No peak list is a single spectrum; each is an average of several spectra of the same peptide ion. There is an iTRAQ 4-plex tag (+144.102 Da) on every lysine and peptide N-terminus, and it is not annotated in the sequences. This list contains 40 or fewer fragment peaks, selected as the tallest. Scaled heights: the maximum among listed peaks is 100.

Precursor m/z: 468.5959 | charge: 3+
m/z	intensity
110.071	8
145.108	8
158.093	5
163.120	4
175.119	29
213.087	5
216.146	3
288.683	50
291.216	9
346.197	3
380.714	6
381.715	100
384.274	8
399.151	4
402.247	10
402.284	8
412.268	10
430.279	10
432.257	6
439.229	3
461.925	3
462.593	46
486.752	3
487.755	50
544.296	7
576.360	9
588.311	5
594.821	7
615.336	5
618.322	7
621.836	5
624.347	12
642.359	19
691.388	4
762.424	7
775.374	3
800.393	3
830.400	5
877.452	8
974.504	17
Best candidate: ATLPDADKER 0.99
Modified residues: only the fixed ones; Molecular formula: C54[13C]6H102N16[15N]2O20; Theoretical neutral mass: 1402.7660 Da; Backbone bonds with an ion: 8 of 9
Fragment ions:
110.071	8	?
145.108	8	tag ion
158.093	5	y1-NH3
163.120	4	?
175.119	29	y1
213.087	5	int PD
216.146	3	b1
288.683	50	y3++
291.216	9	?
346.197	3	y4++
380.714	6	?
381.715	100	y5++
384.274	8	?
399.151	4	int PDAD
402.247	10	int KE
402.284	8	a3
412.268	10	b3-H2O
430.279	10	b3
432.257	6	?
439.229	3	y6++
461.925	3	?
462.593	46	prec-H2O+++
486.752	3	?
487.755	50	y7++
544.296	7	y8++
576.360	9	y3
588.311	5	int ADKE
594.821	7	y9++
615.336	5	b9++
618.322	7	?
621.836	5	?
624.347	12	b5-H2O
642.359	19	b5
691.388	4	y4
762.424	7	y5
775.374	3	?
800.393	3	int PDADKE
830.400	5	?
877.452	8	y6
974.504	17	y7

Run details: The sample was taken from Plasmodium falciparum. The method of fragmentation was HCD.